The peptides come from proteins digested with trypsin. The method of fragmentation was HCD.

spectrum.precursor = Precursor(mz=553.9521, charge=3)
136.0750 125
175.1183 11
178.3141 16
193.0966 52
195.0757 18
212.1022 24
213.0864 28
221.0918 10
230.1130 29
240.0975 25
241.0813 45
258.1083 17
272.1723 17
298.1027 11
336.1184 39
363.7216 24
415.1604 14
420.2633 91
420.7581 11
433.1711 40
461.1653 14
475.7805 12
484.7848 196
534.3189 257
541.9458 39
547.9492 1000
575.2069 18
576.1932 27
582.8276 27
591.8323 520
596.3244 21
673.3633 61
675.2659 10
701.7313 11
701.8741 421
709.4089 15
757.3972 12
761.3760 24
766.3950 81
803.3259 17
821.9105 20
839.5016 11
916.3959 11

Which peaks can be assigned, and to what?
| m/z | ion |
|---|---|
| 175.1183 | y(1) +R |
| 272.1723 | y(2) +P |
| 363.7216 | y(6)++ |
| 420.2633 | y(7)++ +L |
| 484.7848 | y(8)++ +E |
| 534.3189 | y(9)++ +V |
| 591.8323 | y(10)++ +D |
| 673.3633 | y(11)++ +Y |
| 701.8741 | y(12)++ +G |
| 766.3950 | y(13)++ +E |
| 258.1083 | b(2) +QE |
| 596.3244 | y(5)-NH3 |
| 709.4089 | y(6)-NH3 |
| 475.7805 | y(8)-H2O++ |
| 582.8276 | y(10)-H2O++ |
| 757.3972 | y(13)-H2O++ |
| 240.0975 | b(2)-H2O |
| 241.0813 | b(2)-NH3 |
| 298.1027 | b(3)-NH3 |
| 461.1653 | b(4)-NH3 |
| 575.2069 | b(5)-H2O |
| 576.1932 | b(5)-NH3 |
| 675.2659 | b(6)-NH3 |
| 803.3259 | b(7)-H2O |
| 916.3959 | b(8)-H2O |
| 230.1130 | a(2) |
| 547.9492 | precursor-H2O+++ |
| 193.0966 | internal GY-CO |
| 221.0918 | internal GY |
| 336.1184 | internal GYD |
| 136.0750 | Y immonium |

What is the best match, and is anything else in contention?
QEGYDVELLNARPR (0.99)